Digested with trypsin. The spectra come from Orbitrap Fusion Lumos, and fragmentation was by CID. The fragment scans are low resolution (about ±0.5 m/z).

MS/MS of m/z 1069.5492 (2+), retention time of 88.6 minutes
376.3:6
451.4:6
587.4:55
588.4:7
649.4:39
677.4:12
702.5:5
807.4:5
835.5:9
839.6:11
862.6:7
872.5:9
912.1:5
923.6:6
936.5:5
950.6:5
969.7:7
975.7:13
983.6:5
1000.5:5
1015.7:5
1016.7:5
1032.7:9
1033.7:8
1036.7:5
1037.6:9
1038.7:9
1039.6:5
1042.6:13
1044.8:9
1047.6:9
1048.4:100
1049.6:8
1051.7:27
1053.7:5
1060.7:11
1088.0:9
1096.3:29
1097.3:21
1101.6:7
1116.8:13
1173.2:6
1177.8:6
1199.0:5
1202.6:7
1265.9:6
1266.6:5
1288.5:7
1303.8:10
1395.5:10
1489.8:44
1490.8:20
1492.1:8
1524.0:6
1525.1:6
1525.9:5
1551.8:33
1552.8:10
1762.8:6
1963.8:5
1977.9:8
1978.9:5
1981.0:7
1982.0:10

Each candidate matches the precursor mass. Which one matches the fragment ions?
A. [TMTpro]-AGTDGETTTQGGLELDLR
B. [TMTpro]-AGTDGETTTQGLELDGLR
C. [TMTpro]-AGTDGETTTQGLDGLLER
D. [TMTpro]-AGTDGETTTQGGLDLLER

Choice C ([TMTpro]-AGTDGETTTQGLDGLLER). Matched b and y fragment ions: 14 for A, 15 for B, 17 for C and 14 for D.

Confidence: 0.99
Fragment assignments: y5 587.4, y6 702.5, y8 872.5, y9 1000.5, y10 1101.6, y11 1202.6, y12 1303.8, y14 1489.8, y17 1762.8, b1 376.3, b4 649.4, b6 835.5, b7 936.5, b8 1037.6, b10 1266.6, b13 1551.8, y9-NH3 983.6, a6 807.4, precursor-H2O++ 1060.7, y5 M+1 588.4, y14 M+1 1490.8, b13 M+1 1552.8